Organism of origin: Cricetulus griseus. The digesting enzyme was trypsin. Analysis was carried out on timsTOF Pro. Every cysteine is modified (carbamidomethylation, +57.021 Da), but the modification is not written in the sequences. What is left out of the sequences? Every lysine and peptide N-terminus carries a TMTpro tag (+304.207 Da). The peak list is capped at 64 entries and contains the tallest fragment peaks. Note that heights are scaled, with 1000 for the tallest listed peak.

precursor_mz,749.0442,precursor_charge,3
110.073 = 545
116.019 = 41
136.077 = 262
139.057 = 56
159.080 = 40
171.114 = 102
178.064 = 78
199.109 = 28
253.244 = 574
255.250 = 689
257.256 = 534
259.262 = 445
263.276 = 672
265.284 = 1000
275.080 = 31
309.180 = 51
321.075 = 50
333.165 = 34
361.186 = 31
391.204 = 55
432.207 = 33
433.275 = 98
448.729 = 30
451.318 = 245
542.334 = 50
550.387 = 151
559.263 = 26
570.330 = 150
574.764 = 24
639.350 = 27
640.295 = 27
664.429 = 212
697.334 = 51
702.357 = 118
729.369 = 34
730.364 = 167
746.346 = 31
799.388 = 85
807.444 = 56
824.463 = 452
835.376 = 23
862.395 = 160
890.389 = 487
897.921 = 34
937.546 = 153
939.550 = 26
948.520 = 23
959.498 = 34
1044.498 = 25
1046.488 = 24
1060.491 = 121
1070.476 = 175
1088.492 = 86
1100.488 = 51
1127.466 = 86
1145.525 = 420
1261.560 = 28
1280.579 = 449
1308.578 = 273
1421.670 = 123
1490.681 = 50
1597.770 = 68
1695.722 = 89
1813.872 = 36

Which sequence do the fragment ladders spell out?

The precursor ion (m/z 749.0442, charge 3+) has a neutral mass of 2244.111 Da.

y series, reading in from the C-terminus, initial value water plus a proton (19.018):
y1 451.318: +432.300 = K(+304.21)
y2 550.387: +99.069 = V
y3 664.429: +114.042 = N
y4 824.463: +160.034 = C(+57.02)
y5 937.546: +113.083 = L/I
What is left from the last y ion to MH+: 1307.57 = a gap (residues unknown)

Beginning at a proton (1.007), read the b ions from the N-terminus:
b1 433.275: +432.268 = Q with the terminal +304.21
b2 570.330: +137.055 = H
b3 730.364: +160.034 = C(+57.02)
b4 890.389: +160.025 = C(+57.02)
b6 1088.492: +198.103 = a gap consistent with P + T
b7 1145.525: +57.033 = G
b8 1308.578: +163.053 = Y
b9 1421.670: +113.092 = L/I

Combined: QHCC[gap 198.103]GYLCNVK. These steps give only the mass of each gap. Each L may be isoleucine.

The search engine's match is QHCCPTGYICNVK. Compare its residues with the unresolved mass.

PT accounts for the 198.103 gap (calc. 198.100).
The whole peptide comes to 2244.110 Da, against 2244.111 measured.

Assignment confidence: 99%
Identified fragments: 110.073 = imm. H; 136.077 = imm. Y; 171.114 = int. PT-CO; 199.109 = int. PT; 275.080 = int. CN; 433.275 = b1; 451.318 = y1; 542.334 = a2; 550.387 = y2; 570.330 = b2; 664.429 = y3; 702.357 = a3; 730.364 = b3; 807.444 = y4-NH3; 824.463 = y4; 862.395 = a4; 890.389 = b4; 897.921 = b12 2+; 937.546 = y5; 1070.476 = b6-H2O; 1088.492 = b6; 1145.525 = b7; 1280.579 = a8; 1308.578 = b8; 1421.670 = b9; 1695.722 = b11